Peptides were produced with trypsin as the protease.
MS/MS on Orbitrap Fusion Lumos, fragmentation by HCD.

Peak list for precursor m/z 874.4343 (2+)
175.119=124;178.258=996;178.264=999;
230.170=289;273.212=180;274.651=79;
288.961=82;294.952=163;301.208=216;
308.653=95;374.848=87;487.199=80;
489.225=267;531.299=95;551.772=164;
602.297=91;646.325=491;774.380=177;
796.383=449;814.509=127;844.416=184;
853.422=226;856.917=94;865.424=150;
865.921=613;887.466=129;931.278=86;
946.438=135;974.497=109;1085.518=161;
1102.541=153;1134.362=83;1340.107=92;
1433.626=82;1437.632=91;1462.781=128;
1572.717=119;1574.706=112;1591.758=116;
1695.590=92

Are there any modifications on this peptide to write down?
Yes. Mods: a TMT 6/10/11-plex tag on the N-terminus and carbamidomethylation on C11.

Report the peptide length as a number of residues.
A total of 13 residues.

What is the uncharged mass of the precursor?
Evaluating 2 × (m/z − 1.00728) gives 1746.854 Da.

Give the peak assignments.
y1 175.119, y4 489.225, y9 1102.541, y9²⁺ 551.772, b1 301.208, b3 531.299, b4 646.325, b5 774.380, b6 887.466, b7 974.497, b8-H2O 1085.518, a1 273.212, parent-H2O²⁺ 865.424, parent-NH3²⁺ 865.921, cleaved tag 230.170

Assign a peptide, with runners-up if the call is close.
{"[+229.1629]-ATEDQLSERPC[+57.0215]GR": 0.98}

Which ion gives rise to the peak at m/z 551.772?
Assignment for m/z 551.772: y9²⁺, i.e. the last 9 residues (QLSERPCGR), charge 2+.

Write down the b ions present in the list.
b1, b3, b4, b5, b6 and b7.

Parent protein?
Rho guanine nucleotide exchange factor 6-like protein (H671_xg19914, A0A061HYN6), residues 132 to 144; number of other genes with the same peptide: 2.

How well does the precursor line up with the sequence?
With a calculated m/z of 874.4334, the error comes to +1.1 ppm.